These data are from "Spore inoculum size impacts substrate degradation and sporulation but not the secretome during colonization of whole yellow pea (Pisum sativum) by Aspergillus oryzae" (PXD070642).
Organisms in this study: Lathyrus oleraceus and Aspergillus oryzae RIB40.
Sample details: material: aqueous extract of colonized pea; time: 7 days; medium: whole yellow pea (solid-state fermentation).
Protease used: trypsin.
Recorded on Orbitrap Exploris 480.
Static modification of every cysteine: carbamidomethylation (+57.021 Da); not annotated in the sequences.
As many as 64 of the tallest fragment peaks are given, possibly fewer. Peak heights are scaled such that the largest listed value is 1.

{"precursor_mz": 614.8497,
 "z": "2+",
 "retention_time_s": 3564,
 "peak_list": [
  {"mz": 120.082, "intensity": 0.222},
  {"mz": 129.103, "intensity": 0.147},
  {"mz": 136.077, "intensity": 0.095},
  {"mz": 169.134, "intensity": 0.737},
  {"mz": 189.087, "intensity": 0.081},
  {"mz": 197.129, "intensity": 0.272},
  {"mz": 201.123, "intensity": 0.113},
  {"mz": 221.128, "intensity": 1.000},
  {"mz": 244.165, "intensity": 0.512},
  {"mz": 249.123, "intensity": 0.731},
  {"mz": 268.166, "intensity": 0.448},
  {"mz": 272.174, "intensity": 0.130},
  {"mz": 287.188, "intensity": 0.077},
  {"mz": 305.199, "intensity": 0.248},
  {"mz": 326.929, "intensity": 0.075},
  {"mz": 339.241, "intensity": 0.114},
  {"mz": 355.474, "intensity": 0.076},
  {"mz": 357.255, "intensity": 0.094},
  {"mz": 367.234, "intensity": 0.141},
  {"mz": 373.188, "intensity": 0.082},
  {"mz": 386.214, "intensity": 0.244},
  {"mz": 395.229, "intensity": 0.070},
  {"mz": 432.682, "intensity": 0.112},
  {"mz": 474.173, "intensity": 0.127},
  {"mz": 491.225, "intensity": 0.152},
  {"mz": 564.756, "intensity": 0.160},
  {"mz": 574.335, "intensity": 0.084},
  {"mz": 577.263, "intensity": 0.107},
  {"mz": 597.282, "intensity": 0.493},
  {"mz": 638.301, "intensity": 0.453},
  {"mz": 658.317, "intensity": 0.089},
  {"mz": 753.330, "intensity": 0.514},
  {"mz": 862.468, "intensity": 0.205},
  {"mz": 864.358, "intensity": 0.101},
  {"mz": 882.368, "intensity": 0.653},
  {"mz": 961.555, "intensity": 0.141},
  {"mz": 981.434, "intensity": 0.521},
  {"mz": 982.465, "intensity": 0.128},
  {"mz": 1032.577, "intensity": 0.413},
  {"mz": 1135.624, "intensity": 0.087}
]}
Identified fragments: 244.165 (y2), 357.255 (y3), 862.468 (y8), 1032.577 (y10), 197.129 (b2), 268.166 (b3), 367.234 (b4), 129.103 (y1-18), 339.241 (y3-18), 169.134 (a2), 120.082 (immonium F)
Putative IDs:
- PVAVFDGSVIPK: 85%
Modifications: none
Monoisotopic mass: 1227.6863 Da
Precursor error: -1.2 ppm
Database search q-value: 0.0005
From protein: DNA, SC020 (AO090020000640, Q2U3S3)
Protein positions: 111-122
Taxon: Aspergillus oryzae
Peptide ends: one end was not made by the enzyme
Residues the ladder does not order: P1-V2, F5-V9, P11-K12